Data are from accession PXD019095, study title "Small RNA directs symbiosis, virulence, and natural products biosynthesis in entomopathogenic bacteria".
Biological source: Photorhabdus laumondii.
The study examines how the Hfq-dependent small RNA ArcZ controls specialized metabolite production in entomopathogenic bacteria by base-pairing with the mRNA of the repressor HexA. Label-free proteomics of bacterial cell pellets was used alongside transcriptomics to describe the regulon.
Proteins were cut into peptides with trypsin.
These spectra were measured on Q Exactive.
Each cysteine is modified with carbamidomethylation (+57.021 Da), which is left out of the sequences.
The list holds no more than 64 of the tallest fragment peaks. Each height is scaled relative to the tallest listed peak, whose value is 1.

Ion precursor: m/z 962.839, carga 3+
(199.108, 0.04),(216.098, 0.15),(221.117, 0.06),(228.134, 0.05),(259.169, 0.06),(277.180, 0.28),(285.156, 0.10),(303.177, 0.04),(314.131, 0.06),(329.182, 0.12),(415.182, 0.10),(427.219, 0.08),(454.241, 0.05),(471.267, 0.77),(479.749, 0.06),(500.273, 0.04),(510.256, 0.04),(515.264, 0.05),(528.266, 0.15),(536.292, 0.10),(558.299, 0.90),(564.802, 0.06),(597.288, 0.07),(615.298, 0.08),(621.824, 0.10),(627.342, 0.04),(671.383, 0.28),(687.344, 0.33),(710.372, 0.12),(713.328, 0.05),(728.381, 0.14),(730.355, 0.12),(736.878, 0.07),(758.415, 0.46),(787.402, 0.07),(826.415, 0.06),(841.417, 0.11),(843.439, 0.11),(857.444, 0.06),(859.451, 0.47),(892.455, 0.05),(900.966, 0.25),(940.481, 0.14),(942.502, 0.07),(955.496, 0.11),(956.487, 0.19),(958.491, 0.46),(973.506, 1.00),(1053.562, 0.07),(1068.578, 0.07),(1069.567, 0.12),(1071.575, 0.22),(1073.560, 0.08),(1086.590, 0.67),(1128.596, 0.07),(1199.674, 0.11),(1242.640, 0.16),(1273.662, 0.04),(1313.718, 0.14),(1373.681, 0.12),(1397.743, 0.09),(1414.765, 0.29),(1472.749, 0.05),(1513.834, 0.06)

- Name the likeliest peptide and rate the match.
  - TPTDLSLMVLGNMVTNLINTSISPAQR [firm, 98%]

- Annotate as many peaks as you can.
  199.11 -> b2; 216.10 -> internal TN; 228.13 -> internal NL; 285.16 -> internal LGN; 303.18 -> y2; 314.13 -> internal PTD; 329.18 -> internal TNL; 415.18 -> b4; 427.22 -> internal PTDL; 454.24 -> y4-NH3; 471.27 -> y4; 500.27 -> a5; 510.26 -> b5-H2O; 528.27 -> b5; 558.30 -> y5; 597.29 -> b6-H2O; 615.30 -> b6; 627.34 -> internal PTDLSL; 671.38 -> y6; 710.37 -> b7-H2O; 728.38 -> b7; 758.42 -> y7; 841.42 -> b8-H2O; 940.48 -> b9-H2O; 955.50 -> y9-H2O; 956.49 -> y9-NH3; 958.49 -> b9; 973.51 -> y9; 1053.56 -> b10-H2O; 1068.58 -> y10-H2O; 1069.57 -> y10-NH3; 1071.58 -> b10; 1086.59 -> y10; 1128.60 -> b11; 1199.67 -> y11; 1242.64 -> b12; 1313.72 -> y12; 1373.68 -> b13; 1397.74 -> y13-NH3; 1414.77 -> y13; 1472.75 -> b14; 1513.83 -> y14

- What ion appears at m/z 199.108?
  The identity of the m/z 199.108 peak is b2: the first 2 residues (TP), charge 1+.

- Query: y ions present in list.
  y2, y4, y5, y6, y7, y9, y10, y11, y12, y13 and y14.